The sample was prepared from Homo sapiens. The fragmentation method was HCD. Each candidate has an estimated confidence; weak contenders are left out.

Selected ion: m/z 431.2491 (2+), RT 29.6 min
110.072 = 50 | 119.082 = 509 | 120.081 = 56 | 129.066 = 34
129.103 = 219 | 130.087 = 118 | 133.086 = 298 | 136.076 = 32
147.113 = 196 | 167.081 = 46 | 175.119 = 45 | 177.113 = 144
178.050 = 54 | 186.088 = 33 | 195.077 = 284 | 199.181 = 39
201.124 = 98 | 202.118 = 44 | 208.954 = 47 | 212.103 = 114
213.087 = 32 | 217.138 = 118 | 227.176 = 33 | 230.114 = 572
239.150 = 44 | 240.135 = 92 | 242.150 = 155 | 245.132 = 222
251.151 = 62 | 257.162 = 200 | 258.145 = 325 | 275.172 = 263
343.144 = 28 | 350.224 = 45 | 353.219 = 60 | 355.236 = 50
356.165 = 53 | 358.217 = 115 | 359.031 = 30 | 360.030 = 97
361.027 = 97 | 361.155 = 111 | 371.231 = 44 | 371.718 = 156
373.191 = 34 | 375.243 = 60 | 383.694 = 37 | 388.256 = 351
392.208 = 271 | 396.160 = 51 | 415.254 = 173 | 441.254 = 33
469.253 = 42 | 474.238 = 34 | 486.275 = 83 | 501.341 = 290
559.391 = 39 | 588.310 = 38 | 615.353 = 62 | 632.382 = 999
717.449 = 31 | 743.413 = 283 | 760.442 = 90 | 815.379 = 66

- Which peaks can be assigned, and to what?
  y1 +K = 147.11 | y2 +Q = 275.17 | y3 +L = 388.26 | y4 +L = 501.34 | y5 +M = 632.38 | y6 +Q = 760.44 | b2 +TQ = 230.11 | b3 +M = 361.16 | b4 +L = 474.24 | y1-H2O = 129.10 | y1-NH3 = 130.09 | y2-H2O = 257.16 | y2-NH3 = 258.15 | y3-NH3 = 371.23 | y5-NH3 = 615.35 | y6-NH3 = 743.41 | b2-H2O = 212.10 | b2-NH3 = 213.09 | b3-H2O = 343.14 | a2 = 202.12 | int. LL-CO = 199.18 | int. ML-CO = 217.14 | int. LL = 227.18 | int. LQ = 242.15 | int. ML = 245.13 | int. LLQ = 355.24 | int. MLL = 358.22 | int. QML = 373.19 | int. QMLL = 486.28

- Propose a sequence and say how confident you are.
  TQMLLQK
Confidence in the match: 0.99

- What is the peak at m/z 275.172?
  m/z 275.172 is assigned as y2, that is, the last 2 residues (QK), charge 1+.

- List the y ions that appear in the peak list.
  y1, y2, y3, y4, y5 and y6.